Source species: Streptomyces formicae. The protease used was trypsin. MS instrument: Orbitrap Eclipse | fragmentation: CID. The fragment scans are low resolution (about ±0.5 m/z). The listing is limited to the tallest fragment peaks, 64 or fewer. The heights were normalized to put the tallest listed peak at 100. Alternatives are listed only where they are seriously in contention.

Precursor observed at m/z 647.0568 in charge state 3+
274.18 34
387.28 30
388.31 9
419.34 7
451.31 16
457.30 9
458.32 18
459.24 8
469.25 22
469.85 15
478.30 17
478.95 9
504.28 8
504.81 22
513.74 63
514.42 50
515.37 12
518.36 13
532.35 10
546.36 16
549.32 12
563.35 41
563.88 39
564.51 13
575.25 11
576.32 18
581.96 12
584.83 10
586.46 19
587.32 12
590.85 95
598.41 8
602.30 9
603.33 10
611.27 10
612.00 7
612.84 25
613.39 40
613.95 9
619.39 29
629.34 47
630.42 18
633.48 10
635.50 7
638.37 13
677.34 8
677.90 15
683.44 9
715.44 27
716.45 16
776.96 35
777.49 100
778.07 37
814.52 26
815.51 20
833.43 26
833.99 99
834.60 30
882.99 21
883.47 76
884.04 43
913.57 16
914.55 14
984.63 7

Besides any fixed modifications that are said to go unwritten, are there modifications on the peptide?
Yes (a TMTpro tag on the N-terminus).

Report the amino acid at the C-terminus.
Arginine [R].

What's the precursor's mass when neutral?
Neutral mass: 1938.149 Da; formula: (m/z − 1.00728) × 3.

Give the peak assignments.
{"274.18": "y2 +VR", "387.28": "y3 +L", "458.32": "y4 +A", "586.46": "y5 +Q", "715.44": "y6 +E", "814.52": "y7 +V", "913.57": "y8 +V", "457.30": "y8(2+)", "984.63": "y9 +A", "549.32": "y10(2+) +L", "513.74": "b7(2+)", "563.35": "b8(2+) +V", "612.84": "b9(2+) +V", "677.34": "b10(2+) +E", "776.96": "b12(2+) +QA", "833.99": "b13(2+) +L", "883.47": "b14(2+) +V", "388.31": "y3 13C", "716.45": "y6 13C"}

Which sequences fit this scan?
(tmtpro)-PIPETLAVVEQALVR (firm, 99%)